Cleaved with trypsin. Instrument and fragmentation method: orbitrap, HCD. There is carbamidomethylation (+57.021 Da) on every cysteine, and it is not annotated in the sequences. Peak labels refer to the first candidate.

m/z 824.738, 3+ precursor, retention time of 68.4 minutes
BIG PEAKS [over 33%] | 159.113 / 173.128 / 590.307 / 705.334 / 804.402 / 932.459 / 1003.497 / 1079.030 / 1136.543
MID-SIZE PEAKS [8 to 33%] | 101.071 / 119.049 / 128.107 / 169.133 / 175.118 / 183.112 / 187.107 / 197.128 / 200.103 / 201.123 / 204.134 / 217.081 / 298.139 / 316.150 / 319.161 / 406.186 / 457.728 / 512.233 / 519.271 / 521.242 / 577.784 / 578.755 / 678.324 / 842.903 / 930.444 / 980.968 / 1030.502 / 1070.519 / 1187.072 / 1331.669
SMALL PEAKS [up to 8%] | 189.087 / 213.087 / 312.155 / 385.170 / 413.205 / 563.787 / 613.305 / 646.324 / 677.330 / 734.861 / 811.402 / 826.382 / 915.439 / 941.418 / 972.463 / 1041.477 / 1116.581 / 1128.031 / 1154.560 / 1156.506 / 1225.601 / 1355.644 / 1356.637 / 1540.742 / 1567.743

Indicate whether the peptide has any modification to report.
No reportable modification.

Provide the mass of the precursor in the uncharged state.
2471.192 Da, from (m/z − 1.00728) × 3.

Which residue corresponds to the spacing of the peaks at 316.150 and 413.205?
The residue mass of proline (P) is 97.053, which matches the gap of 97.055.

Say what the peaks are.
175.118 (y(1) +R) | 406.186 (y(3) +CA) | 519.271 (y(4) +L) | 590.307 (y(5) +A) | 705.334 (y(6) +D) | 804.402 (y(7) +V) | 932.459 (y(8) +Q) | 1003.497 (y(9) +A) | 1116.581 (y(10) +L) | 1331.669 (y(12) +NT) | 930.444 (y(16)^2) | 980.968 (y(17)^2 +T) | 1030.502 (y(18)^2 +V) | 1079.030 (y(19)^2 +P) | 1136.543 (y(20)^2 +D) | 1187.072 (y(21)^2 +T) | 201.123 (b(2) +VT) | 316.150 (b(3) +D) | 413.205 (b(4) +P) | 1540.742 (b(14)) | 915.439 (y(8)-NH3) | 457.728 (y(8)-H2O^2) | 972.463 (y(17)-NH3^2) | 1070.519 (y(19)-NH3^2) | 1128.031 (y(20)-NH3^2) | 183.112 (b(2)-H2O) | 298.139 (b(3)-H2O) | 826.382 (b(15)-NH3^2) | 173.128 (a(2)) | 169.133 (int(PV-CO)) | 189.087 (int(TD-CO)) | 197.128 (int(PV)) | 200.103 (int(AQ)) | 213.087 (int(DP)) | 217.081 (int(TD)) | 312.155 (int(DPV)) | 101.071 (immonium Q)

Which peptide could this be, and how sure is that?
VTDPVTCRPDNTLAQVDALCAR
Reliability: confident, 99%
Other possibilities: none

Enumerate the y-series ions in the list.
y1, y3, y4, y5, y6, y7, y8, y9, y10, y12, y16, y17, y18, y19, y20 and y21.

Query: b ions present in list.
b2, b3, b4 and b14.

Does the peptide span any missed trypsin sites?
No missed cleavages.